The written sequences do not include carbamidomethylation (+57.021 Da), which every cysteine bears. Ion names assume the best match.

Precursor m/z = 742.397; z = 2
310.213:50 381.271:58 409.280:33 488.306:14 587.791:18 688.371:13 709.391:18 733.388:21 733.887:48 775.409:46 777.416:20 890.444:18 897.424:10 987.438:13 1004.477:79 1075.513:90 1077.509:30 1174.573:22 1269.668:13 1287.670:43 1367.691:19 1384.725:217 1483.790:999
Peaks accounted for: 688.371 (y6) | 775.409 (y7) | 890.444 (y8) | 1004.477 (y9) | 1075.513 (y10) | 1174.573 (y11) | 587.791 (y11^2) | 1287.670 (y12) | 1384.725 (y13) | 310.213 (b3) | 409.280 (b4) | 709.391 (b7) | 987.438 (y9-NH3) | 1269.668 (y12-H2O) | 1367.691 (y13-NH3) | 733.388 (parent-H2O^2) | 733.887 (parent-NH3^2) | 1483.790 (parent)
Match: VPLVANDSAENKAR (very strong, 99%)
Modifications: none; Elemental formula: C62H106N20O22; Theoretical neutral mass: 1482.7791 Da; Share of listed intensity explained: 93%; Backbone bonds with an ion: 8 of 13; Protein match: Chemotaxis protein MotB (SAMN05444388_11065, A0A1M5SNU0); Observed mass: 1482.779 Da; Peptide ends: one end was not made by the enzyme

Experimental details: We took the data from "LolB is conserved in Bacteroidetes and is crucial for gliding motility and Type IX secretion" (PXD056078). Sampled organism(s): Flavobacterium johnsoniae. Enzymatic digestion was performed using trypsin. Data acquired on timsTOF Pro.